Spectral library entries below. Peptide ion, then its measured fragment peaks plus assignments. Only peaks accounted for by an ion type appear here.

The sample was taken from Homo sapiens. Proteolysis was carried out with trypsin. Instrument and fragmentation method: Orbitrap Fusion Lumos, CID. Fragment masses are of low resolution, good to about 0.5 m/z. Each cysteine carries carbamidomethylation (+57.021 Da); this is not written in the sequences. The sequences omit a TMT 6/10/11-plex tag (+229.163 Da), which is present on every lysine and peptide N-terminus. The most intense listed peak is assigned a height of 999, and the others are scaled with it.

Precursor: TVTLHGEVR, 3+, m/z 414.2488
175.16 57 y1
274.22 471 y2
299.23 999 y5^2+
355.75 81 y6^2+
391.36 510 b5^2+
397.35 186 y7-H2O^2+
403.22 108 y3
408.35 439 precursor-H2O^3+
430.25 71 b2
460.25 959 y4
461.24 185 y4 M+1
484.45 579 b7^2+
513.26 130 b3-H2O
531.33 295 b3
532.32 58 b3 M+1
597.27 280 y5
598.24 57 y5 M+1
644.39 744 b4
645.38 182 b4 M+1
Assignment confidence: 0.99